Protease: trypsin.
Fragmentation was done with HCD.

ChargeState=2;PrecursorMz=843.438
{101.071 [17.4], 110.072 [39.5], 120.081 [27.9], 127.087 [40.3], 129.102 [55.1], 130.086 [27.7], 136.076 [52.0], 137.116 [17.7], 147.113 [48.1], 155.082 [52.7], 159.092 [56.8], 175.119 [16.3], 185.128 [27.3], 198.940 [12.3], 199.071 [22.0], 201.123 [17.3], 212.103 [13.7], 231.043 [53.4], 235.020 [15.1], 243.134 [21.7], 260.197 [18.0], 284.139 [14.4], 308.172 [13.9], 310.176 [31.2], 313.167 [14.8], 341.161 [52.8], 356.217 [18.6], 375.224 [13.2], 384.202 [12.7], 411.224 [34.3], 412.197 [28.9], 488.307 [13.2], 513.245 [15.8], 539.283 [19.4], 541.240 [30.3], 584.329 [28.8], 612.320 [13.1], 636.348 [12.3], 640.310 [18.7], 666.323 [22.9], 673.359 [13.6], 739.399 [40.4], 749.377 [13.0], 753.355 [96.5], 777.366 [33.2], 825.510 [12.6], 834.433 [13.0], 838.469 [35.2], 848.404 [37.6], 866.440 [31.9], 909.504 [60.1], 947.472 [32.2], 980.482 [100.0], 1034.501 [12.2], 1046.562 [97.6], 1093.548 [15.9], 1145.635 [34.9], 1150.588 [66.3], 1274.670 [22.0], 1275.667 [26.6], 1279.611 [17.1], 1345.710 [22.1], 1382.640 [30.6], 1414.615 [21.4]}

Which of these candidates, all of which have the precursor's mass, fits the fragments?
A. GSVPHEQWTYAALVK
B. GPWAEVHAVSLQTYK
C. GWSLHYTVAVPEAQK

Select B (GPWAEVHAVSLQTYK).

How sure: 99%
Peak labels: 1046.56 -> y9, 909.50 -> y8, 159.09 -> imm. W, 129.10 -> y1-H2O, 341.16 -> b3, 155.08 -> b2, 136.08 -> imm. Y, 147.11 -> y1, 739.40 -> y6, 127.09 -> a2, 110.07 -> imm. H, 848.40 -> b8, 838.47 -> y7, 1145.64 -> y10, 411.22 -> y3, 777.37 -> b7, 947.47 -> b9, 310.18 -> y2, 541.24 -> b5, 412.20 -> b4, 130.09 -> y1-NH3, 1275.67 -> y11 isotope, 1345.71 -> y12, 1274.67 -> y11, 539.28 -> y4, 640.31 -> b6, 101.07 -> imm. Q, 201.12 -> int(SL), 513.25 -> a5, 313.17 -> a3, 284.14 -> int(PW), 308.17 -> int(VHA), 673.36 -> y12²⁺, 749.38 -> a7, 834.43 -> precursor-H2O²⁺, 384.20 -> a4, 1034.50 -> b10